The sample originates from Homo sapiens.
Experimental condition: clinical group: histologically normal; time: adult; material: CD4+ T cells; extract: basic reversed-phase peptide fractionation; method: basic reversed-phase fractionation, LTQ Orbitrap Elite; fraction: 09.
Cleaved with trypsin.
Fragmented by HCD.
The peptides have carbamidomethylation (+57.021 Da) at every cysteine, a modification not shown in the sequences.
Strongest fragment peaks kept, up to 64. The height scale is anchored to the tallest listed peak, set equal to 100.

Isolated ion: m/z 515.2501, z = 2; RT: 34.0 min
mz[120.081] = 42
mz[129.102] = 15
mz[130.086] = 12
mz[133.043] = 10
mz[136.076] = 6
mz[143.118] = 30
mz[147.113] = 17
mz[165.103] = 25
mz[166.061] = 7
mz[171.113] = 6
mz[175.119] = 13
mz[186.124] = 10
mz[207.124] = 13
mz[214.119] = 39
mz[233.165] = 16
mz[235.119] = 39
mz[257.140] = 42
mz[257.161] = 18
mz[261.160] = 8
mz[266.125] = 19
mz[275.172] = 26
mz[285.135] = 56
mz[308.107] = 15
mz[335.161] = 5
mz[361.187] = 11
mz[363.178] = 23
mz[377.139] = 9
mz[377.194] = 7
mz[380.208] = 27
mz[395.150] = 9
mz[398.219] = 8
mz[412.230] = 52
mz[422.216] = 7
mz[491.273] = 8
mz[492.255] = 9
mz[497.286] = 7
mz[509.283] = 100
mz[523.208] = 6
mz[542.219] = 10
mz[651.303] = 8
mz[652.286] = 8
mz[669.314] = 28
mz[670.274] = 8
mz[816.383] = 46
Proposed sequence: (+43.01)-GLFCPHQK
Match probability: 99%
Modifications: carbamylation on the N-terminus | Chemical formula: C45H68N14O12S | Mass error: -0.5 ppm | Share of listed intensity explained: 70% | Protein: T-cell surface glycoprotein CD5 (CD5, P06127) | Residues: 339-346 | Organism: Homo sapiens | Observed mass: 1028.486 Da
What each peak is: 120.08 = immonium F | 129.10 = y1-H2O | 130.09 = y1-NH3 | 133.04 = immonium C(cam) | 147.11 = y1 | 186.12 = a2 | 207.12 = int PH-CO | 214.12 = b2 | 233.17 = int LF-CO | 235.12 = int PH | 257.16 = y2-H2O | 261.16 = int LF | 266.13 = int HQ | 275.17 = y2 | 308.11 = int FC | 335.16 = y5 2+ | 361.19 = b3 | 363.18 = int PHQ | 395.15 = int CPH | 412.23 = y3 | 491.27 = y4-H2O | 492.26 = y4-NH3 | 509.28 = y4 | 523.21 = int CPHQ | 542.22 = int FCPH | 652.29 = y5-NH3 | 669.31 = y5 | 816.38 = y6